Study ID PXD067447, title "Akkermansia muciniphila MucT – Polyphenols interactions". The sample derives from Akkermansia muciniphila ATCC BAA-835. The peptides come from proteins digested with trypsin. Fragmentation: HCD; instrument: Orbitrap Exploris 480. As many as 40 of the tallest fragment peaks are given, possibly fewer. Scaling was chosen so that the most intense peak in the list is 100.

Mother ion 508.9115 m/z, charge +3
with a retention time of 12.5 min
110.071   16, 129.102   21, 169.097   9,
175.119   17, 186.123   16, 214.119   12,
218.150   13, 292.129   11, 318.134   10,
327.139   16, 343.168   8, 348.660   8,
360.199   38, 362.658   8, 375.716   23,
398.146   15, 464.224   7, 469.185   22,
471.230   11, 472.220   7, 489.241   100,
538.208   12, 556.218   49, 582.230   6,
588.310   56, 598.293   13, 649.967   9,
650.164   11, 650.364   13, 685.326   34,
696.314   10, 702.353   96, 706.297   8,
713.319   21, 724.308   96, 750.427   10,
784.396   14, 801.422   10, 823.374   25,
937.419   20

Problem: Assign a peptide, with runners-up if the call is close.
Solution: MEHASPAVNVENAR, firm, 99%

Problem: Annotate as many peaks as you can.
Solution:
* 175.119 = y1
* 360.199 = y3
* 489.241 = y4
* 588.310 = y5
* 702.353 = y6
* 801.422 = y7
* 398.146 = b3
* 469.185 = b4
* 556.218 = b5
* 327.139 = b6(2+)
* 724.308 = b7
* 362.658 = b7(2+)
* 823.374 = b8
* 937.419 = b9
* 343.168 = y3-NH3
* 471.230 = y4-H2O
* 685.326 = y6-NH3
* 784.396 = y7-NH3
* 538.208 = b5-H2O
* 318.134 = b6-H2O(2+)
* 706.297 = b7-H2O
* 696.314 = a7
* 169.097 = internal PA
* 186.123 = internal VN-CO
* 214.119 = internal VN
* 110.071 = imm. H